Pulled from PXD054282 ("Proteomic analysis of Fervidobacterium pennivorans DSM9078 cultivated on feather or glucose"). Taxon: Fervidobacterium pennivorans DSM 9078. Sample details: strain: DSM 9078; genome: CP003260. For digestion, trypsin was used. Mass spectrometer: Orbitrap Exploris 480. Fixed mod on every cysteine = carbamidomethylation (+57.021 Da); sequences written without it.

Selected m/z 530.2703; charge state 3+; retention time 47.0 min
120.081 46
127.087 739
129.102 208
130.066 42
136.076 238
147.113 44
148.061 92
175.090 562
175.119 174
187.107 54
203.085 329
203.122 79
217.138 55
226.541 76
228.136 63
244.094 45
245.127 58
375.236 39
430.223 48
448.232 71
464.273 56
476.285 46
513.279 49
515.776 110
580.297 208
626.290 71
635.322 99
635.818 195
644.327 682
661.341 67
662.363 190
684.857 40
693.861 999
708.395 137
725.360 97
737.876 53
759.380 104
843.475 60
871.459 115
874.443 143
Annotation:
y11++	693.861
y10++	644.327
a2	175.090
b2	203.085
y9++	580.297
y10-NH3++	635.818
y5	662.363
y1	175.119
y7	874.443
y8++	515.776
y12++	759.380
y10-H2O++	635.322
internal VQ	228.136
y2-NH3	245.127
internal VQER	513.279
y4	476.285
y11-H2O++	684.857
y3	375.236
Peptide call: AMVQERPDWTISR, very strong
Mass error: +4.0 ppm; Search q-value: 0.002; Measured neutral mass: 1587.789 Da; Residues the ladder does not order: P7-D8, I11-S12